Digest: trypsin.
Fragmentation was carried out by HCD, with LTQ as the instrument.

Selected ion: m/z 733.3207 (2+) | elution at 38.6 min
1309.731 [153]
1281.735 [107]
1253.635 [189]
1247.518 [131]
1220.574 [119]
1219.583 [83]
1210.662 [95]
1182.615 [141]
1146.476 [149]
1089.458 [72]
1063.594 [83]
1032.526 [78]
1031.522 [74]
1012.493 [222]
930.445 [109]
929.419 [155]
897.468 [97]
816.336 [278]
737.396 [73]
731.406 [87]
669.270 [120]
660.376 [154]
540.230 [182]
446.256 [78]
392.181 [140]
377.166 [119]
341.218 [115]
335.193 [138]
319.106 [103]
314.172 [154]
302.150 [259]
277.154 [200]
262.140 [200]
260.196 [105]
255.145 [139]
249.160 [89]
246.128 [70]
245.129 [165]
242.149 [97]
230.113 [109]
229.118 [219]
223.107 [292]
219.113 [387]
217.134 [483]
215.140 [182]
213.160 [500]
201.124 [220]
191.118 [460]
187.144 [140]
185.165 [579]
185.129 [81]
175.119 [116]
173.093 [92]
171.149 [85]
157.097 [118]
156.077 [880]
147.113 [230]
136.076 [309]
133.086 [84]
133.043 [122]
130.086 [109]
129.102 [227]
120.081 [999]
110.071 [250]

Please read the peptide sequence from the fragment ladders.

With m/z 733.3207 and charge 2+, the precursor has a neutral mass of 1464.627 Da.

y series, C-terminal residue first, counted from water plus a proton (19.018):
y1 147.113: +128.095 = K
y2 262.140: +115.027 = D
y3 377.166: +115.026 = D
y4 540.230: +163.064 = Y
y5 669.270: +129.040 = E
y6 816.336: +147.066 = F
y7 929.419: +113.083 = L/I
y9 1146.476: +217.057 = a gap, perhaps C(+57.02) + G
y10 1247.518: +101.042 = T
From the last y ion to the intact peptide (MH+): 218.12 = a gap, perhaps A + F

b ladder from the N-terminus, baseline proton = 1.007:
b2 219.113: +218.106 = a gap, perhaps A + F
b? 1089.458: +870.345 = unidentified residues
MH+ minus water minus the last b ion: 358.17 = unidentified residues

Sequence with mass gaps: [218.106 Da]T[217.057 Da]LFEYDDK. I and L are not distinguished.

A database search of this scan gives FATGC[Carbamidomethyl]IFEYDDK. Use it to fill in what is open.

The gap of 218.106 is FA, calculated 218.106.
The gap of 217.057 is GC[Carbamidomethyl], calculated 217.052.
Peptide mass: 1464.623 Da (calculated).

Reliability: firm
Fragment ions:
- y1, 147.113
- y2, 262.140
- y3, 377.166
- y4, 540.230
- y5, 669.270
- y6, 816.336
- y7, 929.419
- y9, 1146.476
- y10, 1247.518
- b2, 219.113
- b9, 1089.458
- y1-H2O, 129.102
- y1-NH3, 130.086
- b3-H2O, 302.150
- a2, 191.118
- ATG internal, 230.113
- TGC[Carbamidomethyl] internal, 319.106
- imm F, 120.081
- imm C(cam), 133.043
- imm Y, 136.076